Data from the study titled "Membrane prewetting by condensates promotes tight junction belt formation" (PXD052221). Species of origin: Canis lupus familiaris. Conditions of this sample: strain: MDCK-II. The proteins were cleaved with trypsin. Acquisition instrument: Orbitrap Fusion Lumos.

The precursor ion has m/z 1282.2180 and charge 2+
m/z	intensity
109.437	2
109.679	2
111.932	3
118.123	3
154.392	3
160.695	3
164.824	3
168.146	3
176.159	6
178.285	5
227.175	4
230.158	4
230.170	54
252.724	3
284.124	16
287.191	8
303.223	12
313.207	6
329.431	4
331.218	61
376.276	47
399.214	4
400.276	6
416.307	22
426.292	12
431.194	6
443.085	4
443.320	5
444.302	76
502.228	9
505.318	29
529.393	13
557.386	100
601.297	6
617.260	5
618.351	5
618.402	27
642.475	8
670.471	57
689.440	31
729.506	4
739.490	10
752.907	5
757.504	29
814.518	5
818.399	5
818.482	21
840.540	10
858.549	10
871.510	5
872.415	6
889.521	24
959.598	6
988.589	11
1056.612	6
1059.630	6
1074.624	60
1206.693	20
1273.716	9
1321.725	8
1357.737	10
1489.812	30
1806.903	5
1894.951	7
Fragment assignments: 376.276 [y1], 505.318 [y2], 618.402 [y3], 689.440 [y4], 818.482 [y5], 889.521 [y6], 988.589 [y7], 1059.630 [y8], 1206.693 [y9], 1321.725 [y10], 1489.812 [y12], 331.218 [b1], 444.302 [b2], 557.386 [b3], 670.471 [b4], 757.504 [b5], 858.549 [b6], 959.598 [b7], 1074.624 [b8], 1357.737 [b11], 871.510 [y6-H2O], 426.292 [b2-H2O], 739.490 [b5-H2O], 840.540 [b6-H2O], 1056.612 [b8-H2O], 303.223 [a1], 416.307 [a2], 529.393 [a3], 642.475 [a4], 729.506 [a5], 227.175 [internal IL], 284.124 [internal DPA], 431.194 [internal PADF], 502.228 [internal PADFA], 601.297 [internal PADFAV], 230.170 [whole tag]
Best hit: [TMT6plex]-TILLSTTDPADFAVAEALEK[TMT6plex] - very strong, 99%
Precursor error: +0.6 ppm
Bond coverage: 18 of 19
Measured neutral mass: 2562.421 Da
Order not fixed by the main ion series: P9-A10